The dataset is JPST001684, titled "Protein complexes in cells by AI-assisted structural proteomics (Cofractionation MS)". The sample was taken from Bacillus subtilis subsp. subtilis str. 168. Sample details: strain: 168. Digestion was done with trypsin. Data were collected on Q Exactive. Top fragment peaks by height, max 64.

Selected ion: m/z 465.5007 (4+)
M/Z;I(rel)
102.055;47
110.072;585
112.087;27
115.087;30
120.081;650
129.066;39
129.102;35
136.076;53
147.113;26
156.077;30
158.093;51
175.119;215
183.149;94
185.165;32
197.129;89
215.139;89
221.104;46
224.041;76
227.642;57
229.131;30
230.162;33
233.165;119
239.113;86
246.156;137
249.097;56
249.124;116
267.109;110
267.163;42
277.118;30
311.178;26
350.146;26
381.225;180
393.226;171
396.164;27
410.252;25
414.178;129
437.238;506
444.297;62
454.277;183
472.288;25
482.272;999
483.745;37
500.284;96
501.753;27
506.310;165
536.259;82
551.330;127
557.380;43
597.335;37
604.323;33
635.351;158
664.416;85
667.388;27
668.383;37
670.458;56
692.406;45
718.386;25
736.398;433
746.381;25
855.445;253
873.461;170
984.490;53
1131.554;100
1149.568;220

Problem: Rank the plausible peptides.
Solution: EIRTPIFEHTELFAR, probability 0.99

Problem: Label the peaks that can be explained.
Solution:
102.055,a1
110.072,immonium H
112.087,immonium R-NH3
120.081,immonium F
158.093,y1-NH3
175.119,y1
215.139,a2
221.104,int HT-H2O
229.131,y2-NH3
239.113,int HT
246.156,y2
249.097,int EH-H2O
249.124,int FE-CO
267.109,int EH
277.118,int FE
381.225,b3-H2O
393.226,y3
396.164,int FEH-H2O
414.178,int FEH
437.238,y7 2+
472.288,a4
482.272,b4-H2O
500.284,b4
501.753,y8 2+
506.310,y4
597.335,b5
635.351,y5
692.406,b6-H2O
718.386,y6-H2O
736.398,y6
855.445,y7-H2O
873.461,y7
984.490,y8-H2O
1131.554,y9-H2O
1149.568,y9

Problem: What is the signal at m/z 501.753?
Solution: At m/z 501.753 the ion is y8 2+, which denotes the last 8 residues (EHTELFAR), charge 2+.